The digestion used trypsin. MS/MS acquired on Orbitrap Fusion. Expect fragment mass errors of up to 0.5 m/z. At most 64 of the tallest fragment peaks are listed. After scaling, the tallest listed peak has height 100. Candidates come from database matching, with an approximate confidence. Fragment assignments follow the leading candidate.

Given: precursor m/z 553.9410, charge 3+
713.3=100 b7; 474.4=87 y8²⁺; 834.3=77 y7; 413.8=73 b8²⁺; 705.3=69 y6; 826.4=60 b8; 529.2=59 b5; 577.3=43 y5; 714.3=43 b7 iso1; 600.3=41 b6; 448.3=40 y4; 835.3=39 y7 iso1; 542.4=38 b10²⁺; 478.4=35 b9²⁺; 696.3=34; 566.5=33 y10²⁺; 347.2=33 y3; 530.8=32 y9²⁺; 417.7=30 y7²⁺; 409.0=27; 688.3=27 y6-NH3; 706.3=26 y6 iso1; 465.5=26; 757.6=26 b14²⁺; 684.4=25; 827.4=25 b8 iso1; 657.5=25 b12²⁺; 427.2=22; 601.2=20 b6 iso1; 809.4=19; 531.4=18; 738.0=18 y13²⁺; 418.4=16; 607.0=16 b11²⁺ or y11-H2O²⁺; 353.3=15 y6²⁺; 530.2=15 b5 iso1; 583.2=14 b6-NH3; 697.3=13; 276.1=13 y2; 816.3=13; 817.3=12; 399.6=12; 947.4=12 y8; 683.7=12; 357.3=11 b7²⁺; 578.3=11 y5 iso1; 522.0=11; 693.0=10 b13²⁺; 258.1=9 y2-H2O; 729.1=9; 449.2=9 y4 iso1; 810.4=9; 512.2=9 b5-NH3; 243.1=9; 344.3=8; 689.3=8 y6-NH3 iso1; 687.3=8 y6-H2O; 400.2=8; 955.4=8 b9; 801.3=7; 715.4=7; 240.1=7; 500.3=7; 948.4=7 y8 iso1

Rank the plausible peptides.
ANEDVALIEQETAEK [99%]

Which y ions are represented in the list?
y2, y3, y4, y5, y6, y7, y8, y9, y10 and y13.

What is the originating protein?
V-type ATP synthase subunit E family protein (B2M23_17655, A0AAC9QWA5), residues 14 to 28; it is shared, with other genes numbering 1.

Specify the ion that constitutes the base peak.
m/z 713.3, ion b7, the first 7 residues (ANEDVAL), charge 1+.

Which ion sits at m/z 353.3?
The peak at m/z 353.3 is assigned to y6²⁺, which represents the last 6 residues (QETAEK), charge 2+.